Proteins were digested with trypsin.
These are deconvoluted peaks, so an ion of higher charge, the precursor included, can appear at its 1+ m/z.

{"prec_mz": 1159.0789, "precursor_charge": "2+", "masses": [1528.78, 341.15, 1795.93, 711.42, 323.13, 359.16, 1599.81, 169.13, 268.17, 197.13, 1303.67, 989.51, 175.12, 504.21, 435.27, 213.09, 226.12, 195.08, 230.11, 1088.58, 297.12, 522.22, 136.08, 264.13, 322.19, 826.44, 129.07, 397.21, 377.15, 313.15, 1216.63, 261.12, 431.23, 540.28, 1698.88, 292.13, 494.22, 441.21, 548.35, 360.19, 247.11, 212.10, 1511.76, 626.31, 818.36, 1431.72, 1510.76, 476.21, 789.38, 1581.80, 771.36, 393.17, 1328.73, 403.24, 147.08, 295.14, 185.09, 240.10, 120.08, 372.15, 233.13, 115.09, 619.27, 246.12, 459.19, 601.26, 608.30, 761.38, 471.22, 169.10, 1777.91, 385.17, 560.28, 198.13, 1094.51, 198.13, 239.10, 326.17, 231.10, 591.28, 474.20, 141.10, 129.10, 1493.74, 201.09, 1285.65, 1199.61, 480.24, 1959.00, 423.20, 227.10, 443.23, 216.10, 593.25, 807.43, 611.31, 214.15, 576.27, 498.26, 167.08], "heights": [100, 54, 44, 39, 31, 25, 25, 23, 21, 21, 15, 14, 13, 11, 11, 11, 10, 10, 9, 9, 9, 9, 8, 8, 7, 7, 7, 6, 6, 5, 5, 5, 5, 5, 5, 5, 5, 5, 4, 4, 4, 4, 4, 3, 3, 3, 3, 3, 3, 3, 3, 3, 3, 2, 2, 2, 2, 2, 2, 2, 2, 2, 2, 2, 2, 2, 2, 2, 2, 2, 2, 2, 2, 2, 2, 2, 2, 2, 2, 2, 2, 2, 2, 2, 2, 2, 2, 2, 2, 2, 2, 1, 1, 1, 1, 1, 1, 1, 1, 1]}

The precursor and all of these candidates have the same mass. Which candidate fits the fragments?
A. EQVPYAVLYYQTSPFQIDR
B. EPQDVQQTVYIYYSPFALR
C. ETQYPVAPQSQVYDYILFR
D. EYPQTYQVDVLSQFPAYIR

Option C: ETQYPVAPQSQVYDYILFR.

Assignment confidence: 99%
What each peak is: 120.08 immonium F, 136.08 immonium Y, 141.10 internal AP-28, 169.10 internal AP, 169.13 internal PV-28, 175.12 y1, 197.13 internal PV, 212.10 internal TQ-18, 213.09 b2-18, 216.10 internal QS, 226.12 internal PQ, 230.11 internal TQ, 231.10 b2, 233.13 internal YP-28, 261.12 internal YP, 264.13 internal QY-28, 268.17 internal PVA, 292.13 internal QY, 295.14 internal PQS-18, 313.15 internal PQS, 322.19 y2, 341.15 b3-18, 359.16 b3, 360.19 internal YPV, 393.17 internal TQY, 431.23 internal YPVA, 435.27 y3, 441.21 internal PQSQ, 494.22 a4, 504.21 b4-18, 522.22 b4, 540.28 internal PQSQV, 548.35 y4, 591.28 a5, 601.26 b5-18, 619.27 b5, 711.42 y5, 761.38 a7, 771.36 b7-18, 789.38 b7, 826.44 y6, 989.51 y7, 1088.58 y8, 1199.61 y9-17, 1216.63 y9, 1285.65 y10-18, 1303.67 y10, 1431.72 y11, 1510.76 y12-18, 1511.76 y12-17, 1528.78 y12, 1581.80 y13-18, 1599.81 y13, 1698.88 y14, 1777.91 y15-18, 1795.93 y15, 1959.00 y16